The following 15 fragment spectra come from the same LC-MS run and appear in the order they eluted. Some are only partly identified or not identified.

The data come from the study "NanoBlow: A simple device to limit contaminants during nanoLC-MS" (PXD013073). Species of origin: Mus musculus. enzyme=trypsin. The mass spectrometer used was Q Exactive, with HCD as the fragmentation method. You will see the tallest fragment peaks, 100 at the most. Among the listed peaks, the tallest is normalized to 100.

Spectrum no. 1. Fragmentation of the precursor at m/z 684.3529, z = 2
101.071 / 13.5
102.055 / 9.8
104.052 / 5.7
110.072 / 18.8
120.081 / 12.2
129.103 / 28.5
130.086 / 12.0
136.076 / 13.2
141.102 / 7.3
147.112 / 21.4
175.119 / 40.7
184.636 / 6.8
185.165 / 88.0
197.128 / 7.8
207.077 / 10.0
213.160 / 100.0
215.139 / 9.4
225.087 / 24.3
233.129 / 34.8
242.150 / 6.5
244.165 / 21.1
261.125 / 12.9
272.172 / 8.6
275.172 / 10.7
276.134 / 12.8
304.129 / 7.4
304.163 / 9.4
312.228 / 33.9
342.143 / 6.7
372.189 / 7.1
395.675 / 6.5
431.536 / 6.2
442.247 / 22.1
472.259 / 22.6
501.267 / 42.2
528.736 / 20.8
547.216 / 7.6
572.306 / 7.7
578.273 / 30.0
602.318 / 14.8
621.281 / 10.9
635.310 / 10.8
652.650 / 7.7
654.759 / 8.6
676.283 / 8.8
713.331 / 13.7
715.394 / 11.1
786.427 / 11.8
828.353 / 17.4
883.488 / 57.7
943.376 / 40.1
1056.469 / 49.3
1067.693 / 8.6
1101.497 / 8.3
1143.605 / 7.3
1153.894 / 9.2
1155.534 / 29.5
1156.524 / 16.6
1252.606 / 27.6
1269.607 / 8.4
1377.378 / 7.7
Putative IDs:
1. VLVLDDTNH(+57.02)ER, 70%
Neutral mass: 1366.691 Da
Marked peaks: 213.160 = b(2) | 185.165 = a(2) | 1056.469 = y(8) | 175.119 = y(1) | 943.376 = y(7) | 312.228 = b(3) | 578.273 = y(9)(2+) | 1155.534 = y(9) | 528.736 = y(8)(2+) | 110.072 = imm. H | 828.353 = y(6) | 713.331 = y(5) | 102.055 = imm. E | 304.163 = y(2)

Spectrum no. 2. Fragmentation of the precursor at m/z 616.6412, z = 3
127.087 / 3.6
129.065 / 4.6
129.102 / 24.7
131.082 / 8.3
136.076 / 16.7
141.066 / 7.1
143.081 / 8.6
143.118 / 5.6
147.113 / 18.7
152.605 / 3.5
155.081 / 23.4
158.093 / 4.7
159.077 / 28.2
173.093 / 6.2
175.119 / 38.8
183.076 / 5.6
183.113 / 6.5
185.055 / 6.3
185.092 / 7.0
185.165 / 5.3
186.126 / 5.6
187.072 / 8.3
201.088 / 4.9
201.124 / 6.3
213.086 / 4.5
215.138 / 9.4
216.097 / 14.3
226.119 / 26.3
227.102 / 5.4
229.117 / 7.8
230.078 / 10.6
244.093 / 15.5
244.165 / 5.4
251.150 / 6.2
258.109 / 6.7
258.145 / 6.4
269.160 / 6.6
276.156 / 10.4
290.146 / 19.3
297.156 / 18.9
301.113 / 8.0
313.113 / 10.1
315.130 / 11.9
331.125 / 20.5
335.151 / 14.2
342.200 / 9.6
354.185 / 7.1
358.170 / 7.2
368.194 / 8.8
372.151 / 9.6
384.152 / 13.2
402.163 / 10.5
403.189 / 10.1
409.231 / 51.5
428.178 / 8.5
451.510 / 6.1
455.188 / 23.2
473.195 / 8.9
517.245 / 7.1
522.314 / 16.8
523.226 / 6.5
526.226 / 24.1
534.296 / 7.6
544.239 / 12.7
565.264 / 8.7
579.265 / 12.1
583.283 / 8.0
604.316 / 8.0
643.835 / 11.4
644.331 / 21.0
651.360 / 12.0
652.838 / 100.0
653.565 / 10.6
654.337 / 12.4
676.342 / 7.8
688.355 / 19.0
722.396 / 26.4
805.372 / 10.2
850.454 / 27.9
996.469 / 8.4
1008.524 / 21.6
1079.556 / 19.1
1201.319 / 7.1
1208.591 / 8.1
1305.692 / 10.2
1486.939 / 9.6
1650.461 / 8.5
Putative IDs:
1. TGGDAAAPGAAGTQAELPHR, 99%
Protein match: Protein ERGIC-53 (Lman1, Q9D0F3) | Neutral mass: 1846.902 Da | Peptide ends: one end was not made by the enzyme
Marked peaks: 652.838 = y(13)(2+) | 409.231 = y(3) | 175.119 = y(1) | 159.077 = b(2) | 850.454 = y(7) | 722.396 = y(6) | 226.119 = internal-APG | 526.226 = b(7)-H2O | 155.081 = internal-PG | 455.188 = b(6)-H2O | 1008.524 = y(9) | 644.331 = y(13)-NH3(2+) | 331.125 = b(4) | 1079.556 = y(10) | 688.355 = y(14)(2+) | 297.156 = internal-AAPG | 522.314 = y(4) | 244.093 = internal-GDA | 216.097 = b(3) | 384.152 = b(5)-H2O | 544.239 = b(7) | 651.360 = y(5) | 315.130 = internal-GDAA | 643.835 = y(13)-H2O(2+) | 230.078 = internal-GGD | 402.163 = b(5) | 313.113 = b(4)-H2O | 473.195 = b(6) | 143.081 = internal-AA | 131.082 = a(2) | 187.072 = internal-DA | 301.113 = internal-GGDA | 604.316 = y(12)(2+) | 358.170 = internal-AGTQ | 141.066 = b(2)-H2O | 258.109 = internal-DAA | 173.093 = internal-AE-CO | 183.076 = internal-AE-H2O | 201.088 = internal-AE | 158.093 = y(1)-NH3 | 129.065 = internal-GA | 127.087 = internal-PG-CO

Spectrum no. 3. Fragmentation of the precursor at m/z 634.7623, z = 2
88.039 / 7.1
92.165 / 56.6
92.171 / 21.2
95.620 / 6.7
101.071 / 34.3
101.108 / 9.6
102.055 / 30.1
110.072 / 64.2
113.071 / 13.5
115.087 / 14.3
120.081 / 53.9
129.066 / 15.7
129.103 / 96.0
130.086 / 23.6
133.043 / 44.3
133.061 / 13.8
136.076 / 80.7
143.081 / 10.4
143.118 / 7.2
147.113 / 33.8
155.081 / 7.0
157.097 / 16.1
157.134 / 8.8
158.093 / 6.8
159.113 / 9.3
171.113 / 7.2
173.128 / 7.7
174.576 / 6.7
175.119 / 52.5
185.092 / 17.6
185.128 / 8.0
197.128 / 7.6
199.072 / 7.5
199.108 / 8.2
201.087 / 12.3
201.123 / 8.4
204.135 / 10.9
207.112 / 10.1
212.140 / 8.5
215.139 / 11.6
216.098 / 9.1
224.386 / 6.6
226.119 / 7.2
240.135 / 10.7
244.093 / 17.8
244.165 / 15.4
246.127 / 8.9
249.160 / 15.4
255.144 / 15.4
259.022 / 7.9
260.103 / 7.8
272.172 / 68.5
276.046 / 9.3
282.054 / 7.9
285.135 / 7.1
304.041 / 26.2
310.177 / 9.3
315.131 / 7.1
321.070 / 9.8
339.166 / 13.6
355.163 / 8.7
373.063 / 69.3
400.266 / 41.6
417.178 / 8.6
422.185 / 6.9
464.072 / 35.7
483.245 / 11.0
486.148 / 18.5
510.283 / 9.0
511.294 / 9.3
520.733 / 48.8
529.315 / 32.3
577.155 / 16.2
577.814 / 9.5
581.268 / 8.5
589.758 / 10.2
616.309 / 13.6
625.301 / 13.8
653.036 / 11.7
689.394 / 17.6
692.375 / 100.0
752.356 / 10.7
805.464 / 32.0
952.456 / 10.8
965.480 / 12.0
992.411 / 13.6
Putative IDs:
1. C(+39.99)C(+57.02)C(+57.02)IYEKPR, 90%
Protein match: E3 ubiquitin-protein ligase PPP1R11 (Ppp1r11, Q8K1L5) | Neutral mass: 1267.510 Da
Marked peaks: 692.375 = y(5) | 136.076 = imm. Y | 272.172 = y(2) | 175.119 = y(1) | 133.043 = imm. C(cam) | 400.266 = y(3) | 464.072 = b(3) | 529.315 = y(4) | 805.464 = y(6) | 102.055 = imm. E | 304.041 = b(2) | 577.155 = b(4) | 255.144 = y(2)-NH3 | 965.480 = y(7) | 483.245 = y(7)(2+) | 101.108 = imm. K | 276.046 = a(2) | 511.294 = y(4)-H2O | 158.093 = y(1)-NH3

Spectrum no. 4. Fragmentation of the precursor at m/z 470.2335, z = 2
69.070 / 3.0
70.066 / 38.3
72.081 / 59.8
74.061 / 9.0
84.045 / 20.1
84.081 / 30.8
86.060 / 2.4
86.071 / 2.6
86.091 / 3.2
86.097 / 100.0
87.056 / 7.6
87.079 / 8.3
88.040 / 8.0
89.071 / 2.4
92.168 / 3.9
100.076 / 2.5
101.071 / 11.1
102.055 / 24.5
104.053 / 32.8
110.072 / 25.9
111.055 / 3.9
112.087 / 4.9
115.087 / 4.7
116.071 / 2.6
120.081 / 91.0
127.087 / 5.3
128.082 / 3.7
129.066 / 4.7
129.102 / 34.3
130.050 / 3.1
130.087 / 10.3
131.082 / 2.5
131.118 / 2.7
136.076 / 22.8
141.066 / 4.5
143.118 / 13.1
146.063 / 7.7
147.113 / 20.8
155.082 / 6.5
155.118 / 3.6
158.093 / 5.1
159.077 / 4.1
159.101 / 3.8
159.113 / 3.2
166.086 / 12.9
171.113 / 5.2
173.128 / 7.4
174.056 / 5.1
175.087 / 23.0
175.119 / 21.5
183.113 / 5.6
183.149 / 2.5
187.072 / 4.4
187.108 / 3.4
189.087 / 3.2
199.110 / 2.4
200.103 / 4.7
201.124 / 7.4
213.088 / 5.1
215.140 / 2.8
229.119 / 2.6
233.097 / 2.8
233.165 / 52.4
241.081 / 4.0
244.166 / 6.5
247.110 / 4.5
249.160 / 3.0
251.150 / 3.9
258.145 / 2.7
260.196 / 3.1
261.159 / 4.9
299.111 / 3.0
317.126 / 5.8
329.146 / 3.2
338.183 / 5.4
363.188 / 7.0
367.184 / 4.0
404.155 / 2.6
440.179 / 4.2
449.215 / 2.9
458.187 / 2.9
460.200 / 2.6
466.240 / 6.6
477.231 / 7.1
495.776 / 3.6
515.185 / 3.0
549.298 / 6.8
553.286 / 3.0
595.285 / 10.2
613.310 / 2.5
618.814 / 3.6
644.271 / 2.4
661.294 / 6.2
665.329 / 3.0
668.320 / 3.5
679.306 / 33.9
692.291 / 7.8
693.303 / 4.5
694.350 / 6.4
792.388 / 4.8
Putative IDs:
1. FIW(+15.99)NSEK, 75%
Neutral mass: 938.452 Da
Marked peaks: 86.097 = imm. L/I | 120.081 = imm. F | 233.165 = a(2) | 129.102 = y(1)-H2O | 679.306 = y(5) | 84.081 = imm. K-NH3 | 102.055 = imm. E | 147.113 = y(1) | 84.045 = imm. E-H2O | 130.087 = y(1)-NH3 | 87.056 = imm. N | 477.231 = y(4) | 363.188 = y(3) | 661.294 = y(5)-H2O | 261.159 = b(2) | 792.388 = y(6) | 258.145 = y(2)-H2O | 404.155 = internal-W(+15.99)NS | 460.200 = y(4)-NH3

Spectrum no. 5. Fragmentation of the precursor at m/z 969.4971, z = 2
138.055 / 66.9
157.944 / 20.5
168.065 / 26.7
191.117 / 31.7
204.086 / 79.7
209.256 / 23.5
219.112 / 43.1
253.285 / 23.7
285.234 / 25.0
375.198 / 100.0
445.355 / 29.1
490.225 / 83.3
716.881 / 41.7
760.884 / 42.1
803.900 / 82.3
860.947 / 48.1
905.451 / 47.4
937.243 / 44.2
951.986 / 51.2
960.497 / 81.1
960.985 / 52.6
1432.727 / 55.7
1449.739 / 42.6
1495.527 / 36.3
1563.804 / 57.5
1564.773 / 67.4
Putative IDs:
1. AFLSSPEHVNRPIN(+0.98)GNGK, 90%
Neutral mass: 1936.980 Da
Marked peaks: 375.198 = y(4) | 490.225 = y(5) | 803.900 = y(15)(2+) | 960.497 = p-H2O(2+) | 1563.804 = b(14) | 1432.727 = y(13) | 960.985 = p-NH3(2+) | 219.112 = b(2) | 191.117 = a(2)

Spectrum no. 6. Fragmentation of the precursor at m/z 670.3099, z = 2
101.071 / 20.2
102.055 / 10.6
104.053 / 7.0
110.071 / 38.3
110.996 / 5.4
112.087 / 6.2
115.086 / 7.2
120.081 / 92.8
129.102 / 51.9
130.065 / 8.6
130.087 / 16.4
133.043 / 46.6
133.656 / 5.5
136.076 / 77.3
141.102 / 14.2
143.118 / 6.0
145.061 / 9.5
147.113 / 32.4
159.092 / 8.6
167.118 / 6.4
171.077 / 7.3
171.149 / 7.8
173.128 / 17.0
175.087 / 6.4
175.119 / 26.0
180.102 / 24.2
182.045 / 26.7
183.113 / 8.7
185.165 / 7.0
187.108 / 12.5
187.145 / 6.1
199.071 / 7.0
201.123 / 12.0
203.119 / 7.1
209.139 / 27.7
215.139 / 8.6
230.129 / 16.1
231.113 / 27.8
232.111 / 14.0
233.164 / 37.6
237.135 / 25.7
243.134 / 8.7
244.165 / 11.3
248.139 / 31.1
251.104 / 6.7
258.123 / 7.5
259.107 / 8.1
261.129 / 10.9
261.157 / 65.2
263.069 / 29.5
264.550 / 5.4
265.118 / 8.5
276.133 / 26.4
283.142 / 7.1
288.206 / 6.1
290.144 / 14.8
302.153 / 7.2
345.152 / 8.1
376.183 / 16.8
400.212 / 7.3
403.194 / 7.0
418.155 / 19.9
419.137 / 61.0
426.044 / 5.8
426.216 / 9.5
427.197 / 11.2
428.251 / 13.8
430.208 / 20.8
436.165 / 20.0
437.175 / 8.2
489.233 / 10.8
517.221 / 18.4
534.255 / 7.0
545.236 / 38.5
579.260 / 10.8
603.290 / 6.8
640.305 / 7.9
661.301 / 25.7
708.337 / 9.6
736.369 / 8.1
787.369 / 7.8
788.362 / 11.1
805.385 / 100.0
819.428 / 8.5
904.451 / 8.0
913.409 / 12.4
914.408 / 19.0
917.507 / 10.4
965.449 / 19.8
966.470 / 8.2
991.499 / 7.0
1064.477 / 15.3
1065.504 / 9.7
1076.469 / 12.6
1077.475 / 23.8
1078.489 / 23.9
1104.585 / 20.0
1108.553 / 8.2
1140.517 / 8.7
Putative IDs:
1. QFC(+57.02)VPGFQN(+0.98)NK, 95%
Protein match: Choline transporter-like protein 2 (Slc44a2, Q8BY89) | Neutral mass: 1338.605 Da
Marked peaks: 805.385 = y(7) | 120.081 = imm. F | 261.157 = y(2) | 419.137 = b(3)-NH3 | 129.102 = y(1)-H2O | 133.043 = imm. C(cam) | 545.236 = internal-PGFQN(+0.98) | 147.113 = y(1) | 248.139 = a(2) | 276.133 = b(2) | 661.301 = p-H2O(2+) | 430.208 = internal-PGFQ | 101.071 = a(1) | 436.165 = b(3) | 418.155 = b(3)-H2O | 517.221 = b(4)-H2O | 376.183 = y(3) | 130.087 = y(1)-NH3 | 1064.477 = y(9) | 788.362 = y(7)-NH3 | 708.337 = y(6) | 259.107 = b(2)-NH3 | 904.451 = y(8) | 258.123 = b(2)-H2O | 302.153 = internal-PGF | 403.194 = y(7)(2+)

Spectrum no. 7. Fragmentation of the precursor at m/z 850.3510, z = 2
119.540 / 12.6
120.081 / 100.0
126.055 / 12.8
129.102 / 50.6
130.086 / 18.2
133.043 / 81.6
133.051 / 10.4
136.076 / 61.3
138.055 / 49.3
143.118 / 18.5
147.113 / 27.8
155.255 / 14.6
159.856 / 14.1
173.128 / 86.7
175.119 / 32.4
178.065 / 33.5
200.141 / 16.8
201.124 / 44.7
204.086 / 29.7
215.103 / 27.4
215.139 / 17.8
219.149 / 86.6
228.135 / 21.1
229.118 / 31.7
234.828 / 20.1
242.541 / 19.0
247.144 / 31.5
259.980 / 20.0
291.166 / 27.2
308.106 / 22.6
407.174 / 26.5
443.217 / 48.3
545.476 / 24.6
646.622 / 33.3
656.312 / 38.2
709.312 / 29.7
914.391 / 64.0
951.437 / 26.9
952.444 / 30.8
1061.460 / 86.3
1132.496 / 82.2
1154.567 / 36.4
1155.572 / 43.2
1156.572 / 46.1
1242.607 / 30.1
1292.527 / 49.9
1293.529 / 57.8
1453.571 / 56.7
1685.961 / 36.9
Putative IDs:
1. VFC(+57.02)C(+57.02)AFEESMFGSK via the M+1 peak, 99%
Protein match: Gamma-aminobutyric acid type B receptor subunit 2 (Gabbr2, Q80T41) | Neutral mass: 1698.687 Da (M+1 peak)
Marked peaks: 120.081 = imm. F | 219.149 = a(2) | 1061.460 = y(9) | 1132.496 = y(10) | 133.043 = imm. C(cam) | 914.391 = y(8) | 1293.529 = y(11) isotope | 129.102 = y(1)-H2O | 1292.527 = y(11) | 656.312 = y(6) | 247.144 = b(2) | 147.113 = y(1) | 291.166 = y(3) | 407.174 = b(3) | 130.086 = y(1)-NH3

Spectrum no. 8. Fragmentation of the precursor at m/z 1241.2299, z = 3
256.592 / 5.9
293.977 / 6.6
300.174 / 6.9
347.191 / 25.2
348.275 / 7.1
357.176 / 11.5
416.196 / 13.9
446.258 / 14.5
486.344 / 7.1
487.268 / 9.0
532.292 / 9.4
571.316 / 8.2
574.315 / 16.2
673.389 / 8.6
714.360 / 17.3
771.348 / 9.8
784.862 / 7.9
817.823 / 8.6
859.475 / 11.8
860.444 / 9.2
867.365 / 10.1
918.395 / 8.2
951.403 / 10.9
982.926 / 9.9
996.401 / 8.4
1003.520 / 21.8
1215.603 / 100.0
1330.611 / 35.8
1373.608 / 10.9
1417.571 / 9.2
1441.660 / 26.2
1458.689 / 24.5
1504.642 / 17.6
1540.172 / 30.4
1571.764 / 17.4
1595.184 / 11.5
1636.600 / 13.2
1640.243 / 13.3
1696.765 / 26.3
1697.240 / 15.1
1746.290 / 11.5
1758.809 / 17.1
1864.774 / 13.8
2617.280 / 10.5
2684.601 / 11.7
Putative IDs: no peptide assigned
Neutral mass: 3720.668 Da

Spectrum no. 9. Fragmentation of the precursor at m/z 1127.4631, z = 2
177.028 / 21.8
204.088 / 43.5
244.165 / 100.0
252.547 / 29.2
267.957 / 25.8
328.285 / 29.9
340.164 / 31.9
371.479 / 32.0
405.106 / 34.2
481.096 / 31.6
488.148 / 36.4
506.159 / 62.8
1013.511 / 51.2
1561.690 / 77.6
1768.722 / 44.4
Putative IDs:
1. C(+57.02)EDTWSGC(+57.02)IMGDTGYYLPK via the M+1 peak, 90%
Protein match: Disintegrin and metalloproteinase domain-containing protein 22 (Adam22, Q9R1V6) | Neutral mass: 2252.912 Da (M+1 peak)
Marked peaks: 244.165 = y(2) | 1561.690 = y(14) | 506.159 = b(4) | 1013.511 = y(9) | 488.148 = b(4)-H2O | 405.106 = b(3)

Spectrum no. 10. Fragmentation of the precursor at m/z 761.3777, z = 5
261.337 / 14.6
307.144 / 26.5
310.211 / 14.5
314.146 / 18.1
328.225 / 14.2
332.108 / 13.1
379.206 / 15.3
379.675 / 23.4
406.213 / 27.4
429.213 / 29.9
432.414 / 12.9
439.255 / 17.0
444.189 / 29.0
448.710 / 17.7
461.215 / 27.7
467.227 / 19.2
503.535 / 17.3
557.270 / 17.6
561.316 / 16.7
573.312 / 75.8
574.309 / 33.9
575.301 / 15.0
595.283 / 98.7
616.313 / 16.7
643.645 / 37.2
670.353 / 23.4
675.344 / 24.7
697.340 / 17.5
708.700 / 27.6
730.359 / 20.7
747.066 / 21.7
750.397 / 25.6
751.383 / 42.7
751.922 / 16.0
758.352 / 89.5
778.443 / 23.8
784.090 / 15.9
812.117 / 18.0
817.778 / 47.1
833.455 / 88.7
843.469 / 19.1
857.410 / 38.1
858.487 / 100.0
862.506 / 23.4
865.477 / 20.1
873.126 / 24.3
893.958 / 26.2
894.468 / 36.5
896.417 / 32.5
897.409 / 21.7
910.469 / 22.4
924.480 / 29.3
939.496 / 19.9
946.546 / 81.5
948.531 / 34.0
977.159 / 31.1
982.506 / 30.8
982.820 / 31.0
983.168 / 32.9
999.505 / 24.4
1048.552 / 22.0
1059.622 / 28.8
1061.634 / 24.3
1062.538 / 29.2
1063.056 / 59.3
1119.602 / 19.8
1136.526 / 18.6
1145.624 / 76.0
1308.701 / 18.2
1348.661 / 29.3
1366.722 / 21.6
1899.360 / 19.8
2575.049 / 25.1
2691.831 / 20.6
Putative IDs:
1. HTLDQYVESDYTLLYLHHGLTSDN(+0.98)KPSLSWLR, 50%
2. HTLDQYVESDYTLLYLHHGLTSDNKPSLSWLR via the M+1 peak, 10%
The 1 Da shift has two readings: isotope or deamidation.
Neutral mass: 3801.852 Da
Marked peaks (top candidate): 858.487 = y(7) | 595.283 = b(5) | 758.352 = b(6) | 1063.056 = y(18)(2+) | 857.410 = b(7) | 982.820 = y(25)(3+) | 429.213 = b(7)(2+) | 406.213 = y(10)(3+) | 750.397 = y(13)-H2O(2+) | 379.675 = b(6)(2+) | 730.359 = a(6) | 1119.602 = y(19)(2+) | 467.227 = b(4) | 561.316 = y(4) | 310.211 = internal-TLL-H2O | 328.225 = internal-TLL | 332.108 = internal-ESD

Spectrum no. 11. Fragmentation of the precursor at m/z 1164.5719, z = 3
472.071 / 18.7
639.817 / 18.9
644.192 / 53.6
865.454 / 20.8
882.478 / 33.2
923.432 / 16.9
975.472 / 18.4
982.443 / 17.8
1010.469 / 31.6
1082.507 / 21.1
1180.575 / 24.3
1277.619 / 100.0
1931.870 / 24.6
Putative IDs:
1. GSSLSIHSLPSGPSSPFSTEEQPVASWAQSFER via the M+2 peak, 60%
Neutral mass: 3490.694 Da (M+2 peak)
Marked peaks: 1277.619 = y(11) | 882.478 = b(9) | 1010.469 = y(8) | 1180.575 = y(10) | 923.432 = y(7)

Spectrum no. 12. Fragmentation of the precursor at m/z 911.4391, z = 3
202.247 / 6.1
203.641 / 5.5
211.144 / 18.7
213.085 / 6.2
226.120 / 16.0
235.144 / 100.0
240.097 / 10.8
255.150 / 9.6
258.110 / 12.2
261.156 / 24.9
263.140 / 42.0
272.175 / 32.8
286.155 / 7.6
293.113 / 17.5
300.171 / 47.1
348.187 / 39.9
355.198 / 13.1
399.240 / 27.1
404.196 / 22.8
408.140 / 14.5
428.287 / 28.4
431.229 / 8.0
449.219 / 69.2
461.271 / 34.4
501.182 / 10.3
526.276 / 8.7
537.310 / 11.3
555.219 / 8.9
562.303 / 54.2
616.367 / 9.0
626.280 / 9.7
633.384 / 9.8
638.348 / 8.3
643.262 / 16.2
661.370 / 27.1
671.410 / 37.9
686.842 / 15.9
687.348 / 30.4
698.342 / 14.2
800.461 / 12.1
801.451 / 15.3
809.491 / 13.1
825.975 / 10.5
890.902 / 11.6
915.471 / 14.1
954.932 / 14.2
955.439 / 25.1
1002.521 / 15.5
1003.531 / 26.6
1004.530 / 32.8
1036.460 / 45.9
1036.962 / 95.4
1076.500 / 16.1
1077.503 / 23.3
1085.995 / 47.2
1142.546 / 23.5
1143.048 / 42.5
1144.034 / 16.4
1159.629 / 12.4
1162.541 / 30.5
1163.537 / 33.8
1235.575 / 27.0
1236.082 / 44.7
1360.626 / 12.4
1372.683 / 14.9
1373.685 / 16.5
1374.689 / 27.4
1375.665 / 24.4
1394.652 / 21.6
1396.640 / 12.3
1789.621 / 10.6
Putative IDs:
1. YVWLVYEQEQPLSC(+57.02)DEPILSNK + a sodium ion in place of a proton (+21.982 Da) (site open), 90%
Protein match: Phosphatidylethanolamine-binding protein 1 (Pebp1, P70296) | Neutral mass: 2731.295 Da
Marked peaks: 235.144 = a(2) | 1036.962 = y(17)(2+) isotope | 449.219 = b(3) | 562.303 = b(4) | 1085.995 = y(18)(2+) | 300.171 = internal-WL | 1036.460 = y(17)(2+) | 1236.082 = y(20)(2+) isotope | 1143.048 = y(19)(2+) isotope | 263.140 = b(2) | 348.187 = y(3) | 671.410 = y(6) | 461.271 = y(4) | 1163.537 = y(10) isotope | 272.175 = internal-WL-CO | 1162.541 = y(10) | 1374.689 = y(12) 2nd isotope | 661.370 = b(5) | 399.240 = internal-VWL | 1235.575 = y(20)(2+) | 955.439 = y(16)(2+) isotope | 261.156 = y(2) | 1142.546 = y(19)(2+) | 1077.503 = y(18)-NH3(2+) | 211.144 = internal-PL | 1373.685 = y(12) isotope | 226.120 = internal-QP | 686.842 = y(12)(2+) | 1372.683 = y(12) | 954.932 = y(16)(2+) | 915.471 = y(8) | 1360.626 = b(10) | 258.110 = internal-QE | 800.461 = y(7) | 240.097 = internal-QE-H2O | 286.155 = internal-VW

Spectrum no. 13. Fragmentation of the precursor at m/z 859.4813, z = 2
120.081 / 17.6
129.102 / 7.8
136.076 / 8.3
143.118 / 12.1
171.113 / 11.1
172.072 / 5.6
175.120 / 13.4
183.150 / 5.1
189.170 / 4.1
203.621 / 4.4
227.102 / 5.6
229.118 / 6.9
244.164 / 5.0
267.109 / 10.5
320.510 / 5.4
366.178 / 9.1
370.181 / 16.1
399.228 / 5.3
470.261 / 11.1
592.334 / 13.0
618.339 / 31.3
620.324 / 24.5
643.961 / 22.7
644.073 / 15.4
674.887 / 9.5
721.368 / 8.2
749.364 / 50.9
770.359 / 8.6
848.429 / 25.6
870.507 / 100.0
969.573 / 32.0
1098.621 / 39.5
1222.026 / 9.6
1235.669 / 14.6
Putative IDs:
1. C(+39.99)LLLHEVPTGEIVVR, 40%
Neutral mass: 1716.948 Da
Marked peaks: 870.507 = y(8) | 749.364 = b(6) | 1098.621 = y(10) | 969.573 = y(9) | 618.339 = y(11)(2+) | 848.429 = b(7) | 620.324 = b(5) | 370.181 = b(3) | 1235.669 = y(11) | 175.120 = y(1) | 267.109 = internal-HE | 674.887 = y(12)(2+) | 366.178 = internal-HEV | 721.368 = a(6) | 229.118 = internal-EV

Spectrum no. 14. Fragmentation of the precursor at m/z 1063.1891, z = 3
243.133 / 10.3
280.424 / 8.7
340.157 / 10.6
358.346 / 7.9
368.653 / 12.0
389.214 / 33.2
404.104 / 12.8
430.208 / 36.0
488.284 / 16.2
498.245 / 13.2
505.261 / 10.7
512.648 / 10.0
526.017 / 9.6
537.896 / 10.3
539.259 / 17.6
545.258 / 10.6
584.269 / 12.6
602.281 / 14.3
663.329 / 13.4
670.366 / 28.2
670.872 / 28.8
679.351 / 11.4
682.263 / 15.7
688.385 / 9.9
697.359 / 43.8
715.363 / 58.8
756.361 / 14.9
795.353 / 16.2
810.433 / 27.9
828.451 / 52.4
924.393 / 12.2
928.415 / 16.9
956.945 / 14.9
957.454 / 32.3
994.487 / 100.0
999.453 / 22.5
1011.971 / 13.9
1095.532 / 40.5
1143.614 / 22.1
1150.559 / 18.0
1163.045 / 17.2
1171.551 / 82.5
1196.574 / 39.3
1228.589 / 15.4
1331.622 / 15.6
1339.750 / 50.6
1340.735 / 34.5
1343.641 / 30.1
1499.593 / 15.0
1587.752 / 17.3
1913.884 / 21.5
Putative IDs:
1. EIPDPDGAELLC(+57.02)C(+57.02)TFQPVNNNLTVVGNAK via the M+2 peak, 85%
Protein match: WD repeat-containing protein 13 (Wdr13, Q91V09) | Neutral mass: 3186.545 Da (M+2 peak)
Marked peaks: 1339.750 = y(13) | 389.214 = y(4) | 670.872 = y(13)(2+) isotope | 670.366 = y(13)(2+) | 1143.614 = y(11) | 1150.559 = b(11) | 488.284 = y(5) | 795.353 = b(8) | 924.393 = b(9) | 243.133 = b(2) | 688.385 = y(7)

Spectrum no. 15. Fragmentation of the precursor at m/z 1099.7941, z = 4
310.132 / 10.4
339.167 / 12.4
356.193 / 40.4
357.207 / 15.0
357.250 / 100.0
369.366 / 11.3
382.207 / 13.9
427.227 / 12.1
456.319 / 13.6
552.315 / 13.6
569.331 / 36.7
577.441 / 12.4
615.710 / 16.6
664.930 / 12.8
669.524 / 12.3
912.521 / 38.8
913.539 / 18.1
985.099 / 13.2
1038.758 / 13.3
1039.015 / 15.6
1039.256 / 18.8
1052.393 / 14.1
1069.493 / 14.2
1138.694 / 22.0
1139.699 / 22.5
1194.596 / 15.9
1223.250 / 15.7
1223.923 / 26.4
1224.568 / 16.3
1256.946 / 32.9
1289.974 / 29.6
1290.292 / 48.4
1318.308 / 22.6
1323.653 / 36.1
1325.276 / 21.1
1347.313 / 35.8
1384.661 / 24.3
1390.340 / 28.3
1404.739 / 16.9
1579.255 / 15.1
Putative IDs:
1. LNQATVTSNRPGLFYGQC(+57.02)SEIC(+57.02)GSNHSFMPIVLEMVPLK via the M+1 peak, 45%
2. LNQATVTSN(+0.98)RPGLFYGQC(+57.02)SEIC(+57.02)GSNHSFMPIVLEMVPLK, 5%
Neutral mass: 4395.147 Da (M+1 peak)
Marked peaks (top candidate): 357.250 = y(3) | 356.193 = b(3) | 1323.653 = y(35)(3+) | 1347.313 = y(36)(3+) | 1256.946 = y(33)(3+) | 1289.974 = y(34)(3+) | 1139.699 = y(10) isotope | 1138.694 = y(10) | 1194.596 = y(21)(2+) | 1223.250 = y(32)(3+) | 1039.015 = b(19)-H2O(2+) | 456.319 = y(4) | 339.167 = b(3)-NH3 | 427.227 = b(4)